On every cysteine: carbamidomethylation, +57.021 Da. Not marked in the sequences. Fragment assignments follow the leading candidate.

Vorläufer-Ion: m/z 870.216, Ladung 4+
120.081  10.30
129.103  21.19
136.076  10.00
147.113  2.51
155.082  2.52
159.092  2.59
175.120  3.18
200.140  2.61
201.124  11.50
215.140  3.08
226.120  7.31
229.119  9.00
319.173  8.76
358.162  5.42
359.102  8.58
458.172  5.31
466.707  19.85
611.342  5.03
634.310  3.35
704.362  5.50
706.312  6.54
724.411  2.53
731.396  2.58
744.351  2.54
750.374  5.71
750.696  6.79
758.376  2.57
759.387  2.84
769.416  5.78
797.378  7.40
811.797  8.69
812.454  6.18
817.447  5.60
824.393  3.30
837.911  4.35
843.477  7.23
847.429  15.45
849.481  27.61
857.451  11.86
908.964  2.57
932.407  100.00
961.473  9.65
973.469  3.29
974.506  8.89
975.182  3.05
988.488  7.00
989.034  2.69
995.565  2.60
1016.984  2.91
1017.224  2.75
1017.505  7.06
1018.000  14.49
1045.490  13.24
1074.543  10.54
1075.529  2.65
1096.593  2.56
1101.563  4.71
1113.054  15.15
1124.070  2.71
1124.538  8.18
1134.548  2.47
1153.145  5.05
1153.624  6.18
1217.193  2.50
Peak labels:
m/z 175.12: y1 +R
m/z 319.17: y3 +SG
m/z 706.31: y8
m/z 932.41: y10 +PE
m/z 466.71: y10++
m/z 1045.49: y11 +I
m/z 908.96: y18++
m/z 974.51: y27+++
m/z 1017.22: y28+++ +K
m/z 229.12: b2 +DL
m/z 358.16: b3 +E
m/z 704.36: b6 +AKF
m/z 817.45: b7 +I
m/z 989.03: b17++
m/z 1096.59: b19++ +TN
m/z 731.40: b19+++
m/z 1153.15: b20++ +L
m/z 1217.19: b21++ +K
m/z 811.80: b21+++
m/z 849.48: b22+++ +I
m/z 201.12: a2
m/z 200.14: internal AK
m/z 215.14: internal TI
m/z 120.08: immonium F
Peptide call: DLEAKFIIQMEKSKTTITNLKIPEGGTGDSGR [probable]
Calculated mass: 3476.8185 Da
Bonds covered: 15 of 31
Protein match: Kinesin-like protein KIF16B (KIF16B, Q96L93)
Stretches of unproven order: D1-L2, I8-K14, T15-I17, T18-N19, P23-E24, G25-D29, S30-G31

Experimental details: The sample comes from Homo sapiens. Proteins were cut into peptides with trypsin. Fragmentation: HCD.